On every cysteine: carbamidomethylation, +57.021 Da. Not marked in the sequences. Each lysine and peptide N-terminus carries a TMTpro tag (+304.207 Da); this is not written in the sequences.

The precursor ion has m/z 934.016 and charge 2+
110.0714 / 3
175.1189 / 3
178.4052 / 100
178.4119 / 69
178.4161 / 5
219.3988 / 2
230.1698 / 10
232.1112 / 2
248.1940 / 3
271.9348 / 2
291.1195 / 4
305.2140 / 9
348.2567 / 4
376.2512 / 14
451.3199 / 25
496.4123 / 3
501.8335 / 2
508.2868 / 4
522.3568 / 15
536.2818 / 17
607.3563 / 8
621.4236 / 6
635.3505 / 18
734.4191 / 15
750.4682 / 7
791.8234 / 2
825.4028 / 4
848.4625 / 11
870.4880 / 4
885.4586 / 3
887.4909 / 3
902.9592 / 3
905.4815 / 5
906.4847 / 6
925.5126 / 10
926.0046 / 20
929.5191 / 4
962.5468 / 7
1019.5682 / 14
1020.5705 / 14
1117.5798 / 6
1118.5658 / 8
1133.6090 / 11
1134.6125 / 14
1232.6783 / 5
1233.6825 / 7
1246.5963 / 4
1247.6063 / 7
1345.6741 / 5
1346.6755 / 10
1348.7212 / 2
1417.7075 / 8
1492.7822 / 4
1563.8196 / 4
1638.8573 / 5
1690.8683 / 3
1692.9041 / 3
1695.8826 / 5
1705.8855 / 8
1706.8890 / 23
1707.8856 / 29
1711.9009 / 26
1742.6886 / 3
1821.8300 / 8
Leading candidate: ACVVNGPDEVAK
Match probability: 99%
Other candidates: n/a
Modifications: only the fixed ones
Monoisotopic mass: 1866.0166 Da
Explained intensity: 36%
Observed mass: 1866.017 Da
Stretches of unproven order: P7-D8
Fragment matches:
110.0714 / 3 (unassigned)
175.1189 / 3 (unassigned)
178.4052 / 100 (unassigned)
178.4119 / 69 (unassigned)
178.4161 / 5 (unassigned)
219.3988 / 2 (unassigned)
230.1698 / 10 (unassigned)
232.1112 / 2 (unassigned)
248.1940 / 3 (unassigned)
271.9348 / 2 (unassigned)
291.1195 / 4 (unassigned)
305.2140 / 9 (tag ion)
348.2567 / 4 (a1)
376.2512 / 14 (b1)
451.3199 / 25 (y1)
496.4123 / 3 (unassigned)
501.8335 / 2 (unassigned)
508.2868 / 4 (a2)
522.3568 / 15 (y2)
536.2818 / 17 (b2)
607.3563 / 8 (a3)
621.4236 / 6 (y3)
635.3505 / 18 (b3)
734.4191 / 15 (b4)
750.4682 / 7 (y4)
791.8234 / 2 (unassigned)
825.4028 / 4 (unassigned)
848.4625 / 11 (b5)
870.4880 / 4 (unassigned)
885.4586 / 3 (unassigned)
887.4909 / 3 (unassigned)
902.9592 / 3 (unassigned)
905.4815 / 5 (b6)
906.4847 / 6 (unassigned)
925.5126 / 10 (unassigned)
926.0046 / 20 (unassigned)
929.5191 / 4 (unassigned)
962.5468 / 7 (y6)
1019.5682 / 14 (y7)
1020.5705 / 14 (y7 13C)
1117.5798 / 6 (unassigned)
1118.5658 / 8 (unassigned)
1133.6090 / 11 (y8)
1134.6125 / 14 (y8 13C)
1232.6783 / 5 (y9)
1233.6825 / 7 (y9 13C)
1246.5963 / 4 (b9)
1247.6063 / 7 (unassigned)
1345.6741 / 5 (b10)
1346.6755 / 10 (unassigned)
1348.7212 / 2 (unassigned)
1417.7075 / 8 (unassigned)
1492.7822 / 4 (unassigned)
1563.8196 / 4 (unassigned)
1638.8573 / 5 (unassigned)
1690.8683 / 3 (unassigned)
1692.9041 / 3 (unassigned)
1695.8826 / 5 (unassigned)
1705.8855 / 8 (unassigned)
1706.8890 / 23 (unassigned)
1707.8856 / 29 (unassigned)
1711.9009 / 26 (unassigned)
1742.6886 / 3 (unassigned)
1821.8300 / 8 (unassigned)

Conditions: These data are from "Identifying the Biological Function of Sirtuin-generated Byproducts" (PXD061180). The sample material stems from Homo sapiens. Sample conditions: strain: HCT116; material: cell lysate; extract: soluble fraction after 48-58 °C heat gradient; multiplexed treatments: water control, O-acetyl-ADP-ribose, ADP-ribose, nicotinamide, NAD, AMP (1 mM each). Proteolysis: trypsin. Mass spectrometer: Orbitrap Fusion Lumos. Fragmentation method: HCD.